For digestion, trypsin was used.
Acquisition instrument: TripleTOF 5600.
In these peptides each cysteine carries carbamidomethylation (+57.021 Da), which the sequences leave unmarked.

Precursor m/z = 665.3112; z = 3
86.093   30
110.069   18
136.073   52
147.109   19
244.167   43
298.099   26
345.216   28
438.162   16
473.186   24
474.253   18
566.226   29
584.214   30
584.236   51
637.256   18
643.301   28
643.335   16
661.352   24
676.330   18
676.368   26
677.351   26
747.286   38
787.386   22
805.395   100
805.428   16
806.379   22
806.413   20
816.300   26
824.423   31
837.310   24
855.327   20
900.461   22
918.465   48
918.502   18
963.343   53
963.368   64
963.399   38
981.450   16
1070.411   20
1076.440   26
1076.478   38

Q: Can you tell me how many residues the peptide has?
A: Its length is 17 residues.

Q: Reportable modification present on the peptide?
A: No, there is none to report.

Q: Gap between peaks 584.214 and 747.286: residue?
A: Gap 163.072: tyrosine (Y), residue mass 163.063.

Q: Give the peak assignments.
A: 244.167: y2, 345.216: y3, 474.253: y4, 805.395: y7, 918.465: y8, 298.099: b2, 584.214: b5, 747.286: b6, 963.368: b8, 1076.440: b9, 787.386: y7-H2O, 900.461: y8-H2O, 438.162: b4-H2O, 816.300: b7-H2O, 473.186: b8-H2O²⁺, 86.093: imm L/I, 110.069: imm H, 136.073: imm Y

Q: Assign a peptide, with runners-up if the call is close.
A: HCASQYSELLETTETPK (prob. 99%)

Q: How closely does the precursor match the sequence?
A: theoretical_mz=665.3106; error=+1.0 ppm.

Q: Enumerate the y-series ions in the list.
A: y2, y3, y4, y7 and y8.

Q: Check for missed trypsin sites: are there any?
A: Missed sites: 0.

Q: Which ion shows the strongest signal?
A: Assignment for m/z 805.395: y7, i.e. the last 7 residues (ETTETPK), charge 1+.